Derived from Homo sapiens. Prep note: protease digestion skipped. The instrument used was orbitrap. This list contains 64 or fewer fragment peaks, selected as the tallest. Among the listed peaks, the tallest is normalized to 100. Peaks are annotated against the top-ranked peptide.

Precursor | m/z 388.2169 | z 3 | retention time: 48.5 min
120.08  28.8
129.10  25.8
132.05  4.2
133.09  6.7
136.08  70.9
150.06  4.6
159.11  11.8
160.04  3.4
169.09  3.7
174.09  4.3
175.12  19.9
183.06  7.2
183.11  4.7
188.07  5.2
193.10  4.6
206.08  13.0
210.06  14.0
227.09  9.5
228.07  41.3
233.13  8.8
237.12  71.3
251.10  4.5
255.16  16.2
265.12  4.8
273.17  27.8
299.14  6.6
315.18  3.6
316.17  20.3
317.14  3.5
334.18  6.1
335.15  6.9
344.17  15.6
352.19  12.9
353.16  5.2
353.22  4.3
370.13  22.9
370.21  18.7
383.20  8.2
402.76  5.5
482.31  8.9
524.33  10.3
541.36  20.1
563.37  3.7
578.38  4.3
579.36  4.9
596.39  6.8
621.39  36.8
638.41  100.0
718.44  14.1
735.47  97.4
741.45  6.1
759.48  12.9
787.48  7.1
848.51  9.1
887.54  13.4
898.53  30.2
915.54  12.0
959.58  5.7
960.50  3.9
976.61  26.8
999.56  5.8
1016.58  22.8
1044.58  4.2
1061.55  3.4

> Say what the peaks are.
175.12: y(1) | 541.36: y(4) | 638.41: y(5) | 735.47: y(6) | 898.53: y(7) | 265.12: b(2) | 524.33: y(4)-NH3 | 621.39: y(5)-NH3 | 718.44: y(6)-NH3 | 237.12: a(2) | 136.08: Imm-Y

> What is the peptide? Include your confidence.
{"TYYPPPRLR": "99%"}

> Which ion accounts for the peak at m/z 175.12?
Assignment for m/z 175.12: y(1), i.e. the last residue (R), charge 1+.

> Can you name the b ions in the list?
b2.

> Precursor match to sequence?
A theoretical m/z of 388.2171 puts the error at -0.5 ppm.

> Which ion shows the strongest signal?
At m/z 638.41: y(5), corresponding to the last 5 residues (PPRLR), charge 1+.